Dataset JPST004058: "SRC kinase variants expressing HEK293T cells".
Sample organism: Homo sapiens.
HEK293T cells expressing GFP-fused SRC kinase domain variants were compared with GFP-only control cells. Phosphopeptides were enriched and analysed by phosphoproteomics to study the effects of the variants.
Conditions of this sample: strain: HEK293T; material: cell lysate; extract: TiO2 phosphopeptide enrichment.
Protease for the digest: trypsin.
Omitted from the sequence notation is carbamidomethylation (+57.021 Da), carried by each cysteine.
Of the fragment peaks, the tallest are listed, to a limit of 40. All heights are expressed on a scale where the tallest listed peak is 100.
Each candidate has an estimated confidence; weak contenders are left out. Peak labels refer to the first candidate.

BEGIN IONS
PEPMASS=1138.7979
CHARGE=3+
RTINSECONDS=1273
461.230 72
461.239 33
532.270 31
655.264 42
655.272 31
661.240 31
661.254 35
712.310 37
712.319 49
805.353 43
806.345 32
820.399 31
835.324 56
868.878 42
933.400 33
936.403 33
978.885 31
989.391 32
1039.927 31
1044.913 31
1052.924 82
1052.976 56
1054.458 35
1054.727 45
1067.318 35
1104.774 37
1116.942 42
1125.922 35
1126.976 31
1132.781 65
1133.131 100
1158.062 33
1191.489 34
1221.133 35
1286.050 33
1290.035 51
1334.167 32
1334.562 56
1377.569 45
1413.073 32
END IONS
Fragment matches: y20-H2O++ = 1052.924; precursor-NH3+++ = 1132.781; y24++ = 1290.035; y17++ = 868.878; y4+ = 461.239; y18++ = 933.400; y13++ = 655.272; b8+ = 661.240; y5+ = 532.270
Best hit: EGGGDSSASSPTEEEQEQGEIGACSDEGTAQEGK via the M+1 peak
Confidence: low
Alternatives: EGGGDSSASSPTEEEQ(deam)EQGEIGACSDEGTAQEGK, very low
The extra dalton could be deamidation or an isotope peak.